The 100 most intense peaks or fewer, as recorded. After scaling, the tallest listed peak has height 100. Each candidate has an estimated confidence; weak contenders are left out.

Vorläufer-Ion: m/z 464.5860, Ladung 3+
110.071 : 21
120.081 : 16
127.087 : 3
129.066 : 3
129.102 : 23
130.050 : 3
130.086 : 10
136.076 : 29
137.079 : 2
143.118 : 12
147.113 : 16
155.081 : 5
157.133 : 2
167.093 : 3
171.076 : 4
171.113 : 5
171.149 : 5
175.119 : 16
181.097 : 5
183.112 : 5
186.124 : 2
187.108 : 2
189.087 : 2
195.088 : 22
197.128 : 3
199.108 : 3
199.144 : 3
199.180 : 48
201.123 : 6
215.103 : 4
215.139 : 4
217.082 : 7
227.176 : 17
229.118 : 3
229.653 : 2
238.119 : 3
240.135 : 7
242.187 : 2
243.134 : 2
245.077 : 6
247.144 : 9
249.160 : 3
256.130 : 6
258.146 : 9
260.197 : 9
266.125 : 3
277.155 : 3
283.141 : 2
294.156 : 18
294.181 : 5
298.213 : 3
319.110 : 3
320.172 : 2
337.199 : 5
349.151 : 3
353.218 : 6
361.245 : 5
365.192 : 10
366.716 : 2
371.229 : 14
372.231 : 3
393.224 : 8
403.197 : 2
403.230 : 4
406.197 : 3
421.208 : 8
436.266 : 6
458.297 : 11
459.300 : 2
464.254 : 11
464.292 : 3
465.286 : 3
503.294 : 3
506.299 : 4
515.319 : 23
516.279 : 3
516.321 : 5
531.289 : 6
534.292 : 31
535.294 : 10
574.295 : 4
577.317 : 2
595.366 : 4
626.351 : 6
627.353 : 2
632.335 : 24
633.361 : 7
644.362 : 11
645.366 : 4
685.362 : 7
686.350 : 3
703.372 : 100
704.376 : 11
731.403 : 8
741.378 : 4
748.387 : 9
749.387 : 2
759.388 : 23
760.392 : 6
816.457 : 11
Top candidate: KEIYVDEGPTLK (confidence 99%)
Molecular formula: C63H102N14O21
Matched intensity: 37%
Bonds covered: 10 of 11
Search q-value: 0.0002
Neutral mass: 1390.736 Da
Termini: one end was not made by the enzyme
Order not fixed by the main ion series: K1-E2
Matched peaks:
* 147.113 = y1
* 260.197 = y2
* 361.245 = y3
* 458.297 = y4
* 229.653 = y4++
* 515.319 = y5
* 644.362 = y6
* 759.388 = y7
* 258.146 = b2
* 371.229 = b3
* 534.292 = b4
* 633.361 = b5
* 748.387 = b6
* 129.102 = y1-H2O
* 130.086 = y1-NH3
* 242.187 = y2-H2O
* 249.160 = y5-H2O++
* 626.351 = y6-H2O
* 741.378 = y7-H2O
* 240.135 = b2-H2O
* 353.218 = b3-H2O
* 516.279 = b4-H2O
* 506.299 = a4
* 238.119 = int GPT-H2O
* 256.130 = int GPT
* 406.197 = int EIY
* 136.076 = Y immonium
* 137.079 = Y immonium isotope
* 372.231 = b3 isotope
* 459.300 = y4 isotope
* 516.321 = y5 isotope
* 535.294 = b4 isotope
* 627.353 = y6-H2O isotope
* 645.366 = y6 isotope
* 749.387 = b6 isotope
* 760.392 = y7 isotope

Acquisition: Proteins were proteolysed with trypsin. Instrument: Orbitrap Exploris 480; fragmentation: HCD.